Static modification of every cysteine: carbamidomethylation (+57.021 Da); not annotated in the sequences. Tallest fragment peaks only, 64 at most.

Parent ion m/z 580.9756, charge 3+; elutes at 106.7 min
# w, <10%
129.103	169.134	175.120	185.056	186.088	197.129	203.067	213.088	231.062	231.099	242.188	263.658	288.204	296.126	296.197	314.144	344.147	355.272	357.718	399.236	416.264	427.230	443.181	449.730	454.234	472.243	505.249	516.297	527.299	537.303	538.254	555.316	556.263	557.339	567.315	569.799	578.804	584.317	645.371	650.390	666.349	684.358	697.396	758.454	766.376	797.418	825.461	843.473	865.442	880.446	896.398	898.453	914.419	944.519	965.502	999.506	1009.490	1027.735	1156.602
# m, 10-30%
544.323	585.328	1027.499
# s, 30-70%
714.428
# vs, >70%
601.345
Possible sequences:
* DDLKLPDTELGQQIR (prob. 0.99)
Modified residues: none | Formula: C74H125N21O27 | Calculated monoisotopic mass: 1739.9054 Da | Precursor error: -0.2 ppm | Explained intensity: 82% | Backbone bonds with an ion: 12 of 14 | Source protein: Eukaryotic translation initiation factor 5A-2 (iff-2, Q20751) | Location: 115-129 | Organism: Caenorhabditis elegans | Neutral mass: 1739.905 Da | Stretches of unproven order: P6-D7
Fragment ions:
601.345 → y5
714.428 → y6
1027.499 → b9
585.328 → b5
544.323 → y4
416.264 → y3
880.446 → b8-H2O
1009.490 → b9-H2O
175.120 → y1
898.453 → b8
584.317 → y5-NH3
843.473 → y7
231.062 → b2
567.315 → b5-H2O
288.204 → y2
472.243 → b4
357.718 → y6++
505.249 → b9-H2O++
203.067 → a2
213.088 → internal PD
1156.602 → y10
556.263 → internal PDTEL
825.461 → y7-H2O
443.181 → internal PDTE
399.236 → y3-NH3
344.147 → b3
242.188 → internal LK
454.234 → b4-H2O
944.519 → y8
527.299 → y4-NH3
427.230 → internal LGQQ
999.506 → a9
186.088 → internal GQ
697.396 → y6-NH3
569.799 → y10-H2O++
578.804 → y10++
231.099 → internal TE
449.730 → b8++
355.272 → internal LKL

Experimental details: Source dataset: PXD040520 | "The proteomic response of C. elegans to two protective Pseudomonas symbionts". The sample was obtained from Caenorhabditis elegans. The sample: material: whole body; genotype: wild type; treatment: Escherichia coli OP50 (control); time: 12 h post L4 (young adult); medium: peptone-free medium plates. Digestion of the proteins employed trypsin. How were the spectra acquired? On Orbitrap Fusion Lumos, using HCD.